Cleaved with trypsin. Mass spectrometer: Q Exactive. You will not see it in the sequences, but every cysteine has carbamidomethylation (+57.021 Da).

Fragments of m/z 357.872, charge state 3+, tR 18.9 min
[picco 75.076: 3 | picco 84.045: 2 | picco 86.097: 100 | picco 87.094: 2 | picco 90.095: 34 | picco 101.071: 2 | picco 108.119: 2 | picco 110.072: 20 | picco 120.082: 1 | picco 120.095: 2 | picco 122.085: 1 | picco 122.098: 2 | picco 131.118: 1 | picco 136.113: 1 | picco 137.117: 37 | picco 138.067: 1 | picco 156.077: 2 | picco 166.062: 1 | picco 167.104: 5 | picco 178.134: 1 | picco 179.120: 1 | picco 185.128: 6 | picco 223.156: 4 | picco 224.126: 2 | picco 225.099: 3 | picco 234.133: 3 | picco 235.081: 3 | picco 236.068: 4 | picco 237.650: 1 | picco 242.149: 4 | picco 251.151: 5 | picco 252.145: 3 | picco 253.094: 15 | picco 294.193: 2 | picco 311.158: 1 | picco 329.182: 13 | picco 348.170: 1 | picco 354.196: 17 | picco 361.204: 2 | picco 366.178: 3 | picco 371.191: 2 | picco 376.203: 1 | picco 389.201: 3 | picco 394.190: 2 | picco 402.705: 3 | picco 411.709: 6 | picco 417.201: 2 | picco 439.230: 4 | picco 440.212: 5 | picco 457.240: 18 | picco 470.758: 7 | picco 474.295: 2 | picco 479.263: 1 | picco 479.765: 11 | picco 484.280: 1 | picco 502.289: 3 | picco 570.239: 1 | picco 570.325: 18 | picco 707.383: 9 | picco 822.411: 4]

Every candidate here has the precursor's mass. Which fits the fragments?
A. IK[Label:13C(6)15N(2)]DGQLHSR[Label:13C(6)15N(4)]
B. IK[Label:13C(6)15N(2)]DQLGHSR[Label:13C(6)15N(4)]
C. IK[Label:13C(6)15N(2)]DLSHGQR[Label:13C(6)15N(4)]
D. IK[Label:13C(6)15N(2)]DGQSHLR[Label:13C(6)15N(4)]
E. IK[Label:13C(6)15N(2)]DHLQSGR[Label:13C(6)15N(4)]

It's E: IK[Label:13C(6)15N(2)]DHLQSGR[Label:13C(6)15N(4)]. Matched b and y fragment ions: 6 for A, 6 for B, 6 for C, 6 for D and 11 for E.

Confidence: almost certain
Assignments:
imm. Q-NH3: 84.045
imm. L/I: 86.097
imm. Q: 101.071
imm. H: 110.072
y1: 185.128
internal HL-CO: 223.156
internal DH-CO: 225.099
y2: 242.149
internal HL: 251.151
internal K[Label:13C(6)15N(2)]D: 252.145
internal DH: 253.094
y3: 329.182
y6 2+: 354.196
internal DHL: 366.178
internal K[Label:13C(6)15N(2)]DH: 389.201
y7-H2O 2+: 402.705
y7 2+: 411.709
y4-H2O: 439.230
y4-NH3: 440.212
y4: 457.240
y8-H2O 2+: 470.758
a4: 474.295
y8 2+: 479.765
b4-H2O: 484.280
b4: 502.289
y5: 570.325
y6: 707.383
y7: 822.411